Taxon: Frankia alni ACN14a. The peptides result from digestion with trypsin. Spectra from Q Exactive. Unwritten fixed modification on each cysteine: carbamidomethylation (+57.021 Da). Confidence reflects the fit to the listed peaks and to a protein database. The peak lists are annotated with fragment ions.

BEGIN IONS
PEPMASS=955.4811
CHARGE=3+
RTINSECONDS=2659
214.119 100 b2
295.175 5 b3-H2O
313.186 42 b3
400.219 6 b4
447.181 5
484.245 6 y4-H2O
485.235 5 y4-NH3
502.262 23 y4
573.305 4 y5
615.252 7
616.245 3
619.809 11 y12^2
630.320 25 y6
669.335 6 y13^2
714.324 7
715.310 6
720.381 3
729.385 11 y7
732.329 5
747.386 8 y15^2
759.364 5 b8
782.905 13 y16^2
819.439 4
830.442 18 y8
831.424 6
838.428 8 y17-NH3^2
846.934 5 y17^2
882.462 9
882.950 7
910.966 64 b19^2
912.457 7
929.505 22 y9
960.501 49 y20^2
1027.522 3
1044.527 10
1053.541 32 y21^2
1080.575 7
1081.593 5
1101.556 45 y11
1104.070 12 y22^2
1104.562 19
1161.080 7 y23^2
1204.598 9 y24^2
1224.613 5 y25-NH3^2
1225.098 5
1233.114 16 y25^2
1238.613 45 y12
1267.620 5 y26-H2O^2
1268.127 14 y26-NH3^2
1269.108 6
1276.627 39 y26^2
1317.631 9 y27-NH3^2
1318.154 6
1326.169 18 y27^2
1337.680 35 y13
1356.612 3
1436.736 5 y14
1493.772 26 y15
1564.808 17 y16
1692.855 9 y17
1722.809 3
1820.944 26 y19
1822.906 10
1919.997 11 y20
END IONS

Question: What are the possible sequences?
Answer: NVVSGSNTWVGAQAGVVHGDVTVGAPTER [99%]

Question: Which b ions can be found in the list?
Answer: b2, b3, b4, b8 and b19.

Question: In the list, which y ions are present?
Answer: y4, y5, y6, y7, y8, y9, y11, y12, y13, y14, y15, y16, y17, y19, y20, y21, y22, y23, y24, y25, y26 and y27.

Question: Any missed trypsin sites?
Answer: It has none.

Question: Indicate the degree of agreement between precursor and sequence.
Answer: Expected m/z 955.4810; deviation +0.1 ppm.